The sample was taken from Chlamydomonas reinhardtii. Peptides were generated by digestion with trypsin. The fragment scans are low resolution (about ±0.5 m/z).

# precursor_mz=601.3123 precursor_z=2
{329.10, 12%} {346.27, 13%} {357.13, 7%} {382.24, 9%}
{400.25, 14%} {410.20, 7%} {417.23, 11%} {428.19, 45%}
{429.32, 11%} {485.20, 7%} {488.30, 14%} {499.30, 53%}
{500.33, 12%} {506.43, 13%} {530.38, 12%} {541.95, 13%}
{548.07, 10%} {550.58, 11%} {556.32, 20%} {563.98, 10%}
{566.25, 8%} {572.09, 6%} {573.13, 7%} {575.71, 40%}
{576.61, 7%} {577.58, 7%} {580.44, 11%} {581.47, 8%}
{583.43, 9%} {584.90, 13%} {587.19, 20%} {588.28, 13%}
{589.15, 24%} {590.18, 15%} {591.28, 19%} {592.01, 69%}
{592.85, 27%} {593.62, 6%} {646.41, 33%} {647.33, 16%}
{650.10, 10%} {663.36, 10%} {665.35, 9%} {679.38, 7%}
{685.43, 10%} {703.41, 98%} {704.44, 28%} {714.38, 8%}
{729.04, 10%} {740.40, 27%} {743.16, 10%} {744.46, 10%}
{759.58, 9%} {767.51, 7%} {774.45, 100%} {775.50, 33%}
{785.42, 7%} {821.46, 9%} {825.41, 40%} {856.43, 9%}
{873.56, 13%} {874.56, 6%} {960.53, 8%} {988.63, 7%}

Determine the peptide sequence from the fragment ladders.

The 2+ precursor at m/z 601.3123 corresponds to a neutral mass of 1200.610 Da.

Reading from the C-terminal end, the y series starts at water plus a proton (19.018):
y(n) 346.27: +327.25 = an open gap
y(n) 417.23: +70.96 = A
y(n) 488.30: +71.07 = A
y(n) 646.41: +158.11 = perhaps A + S, or G + T (order unknown)
y(n) 703.41: +57.00 = G
y(n) 774.45: +71.04 = A
y(n) 873.56: +99.11 = V
y(n) 988.63: +115.07 = D
Whole peptide (MH+) minus the last y ion: 212.99 = perhaps G + R, or N + V (order unknown)

b series from the N-terminal end, starting value H+ (1.007):
b(n) 329.10: +328.09 = an open gap
b(n) 428.19: +99.09 = V
b(n) 499.30: +71.11 = A
b(n) 556.32: +57.02 = G
b(n) 714.38: +158.06 = perhaps A + S, or G + T (order unknown)
b(n) 785.42: +71.04 = A
b(n) 856.43: +71.01 = A
What remains between the final b ion and the whole peptide (MH+, less water)? 327.18 = an open gap

The steps fix <gap 212.99>DVAG<gap 158.06>AA<gap 327.25>, where a mass stands for residues that they leave open.

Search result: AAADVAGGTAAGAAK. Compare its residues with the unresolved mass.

AAA weighs 213.111, for the gap of 212.99.
GT weighs 158.069, for the gap of 158.06.
GAAK weighs 327.191, for the gap of 327.25.
Its calculated mass is 1200.610 Da, and the precursor gives 1200.610.

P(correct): 99%
Annotated peaks: 346.27 -> y4 | 417.23 -> y5 | 488.30 -> y6 | 646.41 -> y8 | 703.41 -> y9 | 774.45 -> y10 | 873.56 -> y11 | 988.63 -> y12 | 530.38 -> y13++ | 329.10 -> b4 | 428.19 -> b5 | 499.30 -> b6 | 556.32 -> b7 | 714.38 -> b9 | 785.42 -> b10 | 856.43 -> b11 | 685.43 -> y9-H2O | 410.20 -> b5-H2O | 767.51 -> b10-H2O | 400.25 -> a5 or y5-NH3 | 592.01 -> prec-H2O++ | 429.32 -> b5 iso1 | 500.33 -> b6 iso1 | 647.33 -> y8 iso1 | 704.44 -> y9 iso1 | 775.50 -> y10 iso1 | 874.56 -> y11 iso1